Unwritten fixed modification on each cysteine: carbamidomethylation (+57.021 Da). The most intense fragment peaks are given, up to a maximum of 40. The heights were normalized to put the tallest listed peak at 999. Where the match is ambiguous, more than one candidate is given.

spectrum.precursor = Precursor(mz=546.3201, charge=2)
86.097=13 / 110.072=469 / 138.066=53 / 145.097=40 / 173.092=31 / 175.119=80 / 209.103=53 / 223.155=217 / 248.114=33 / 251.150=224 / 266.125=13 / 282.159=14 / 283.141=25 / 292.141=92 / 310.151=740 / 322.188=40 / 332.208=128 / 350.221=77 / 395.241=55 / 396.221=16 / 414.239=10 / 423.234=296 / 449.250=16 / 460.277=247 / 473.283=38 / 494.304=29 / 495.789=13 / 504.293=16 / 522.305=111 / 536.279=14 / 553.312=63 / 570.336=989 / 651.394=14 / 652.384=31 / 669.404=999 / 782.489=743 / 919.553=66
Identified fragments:
175.119	y1 +R
473.283	y4 +GQL
570.336	y5 +P
669.404	y6 +V
782.489	y7 +I
919.553	y8 +H
460.277	y8 2+
495.789	y9 2+ +A
173.092	b2 +TA
310.151	b3 +H
423.234	b4 +I
522.305	b5 +V
553.312	y5-NH3
652.384	y6-NH3
292.141	b3-H2O
504.293	b5-H2O
145.097	a2
282.159	a3
395.241	a4
209.103	int. AH
223.155	int. HI-CO
251.150	int. HI
283.141	int. PGQ
322.188	int. AHI
350.221	int. HIV
396.221	int. PGQL
86.097	imm L/I
110.072	imm H
Plausible peptides:
1. TAHIVPGQLR (99%)
Modifications: none; Chemical formula: C48H82N16O13; Theoretical neutral mass: 1090.6247 Da; Precursor error: +0.8 ppm; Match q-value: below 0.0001; Neutral mass: 1090.626 Da; Order not shown by the fragments: G7-L9

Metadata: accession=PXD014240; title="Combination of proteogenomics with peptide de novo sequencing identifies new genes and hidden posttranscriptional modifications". The material is from Sordaria macrospora. Experimental condition: strain: R19027 (wild type); genotype: wild type; genome: PRJNA391581; material: mycelium; time: 7 days; medium: BMM liquid medium; method: trypsin digestion, pH 8. Enzyme used for proteolysis: trypsin.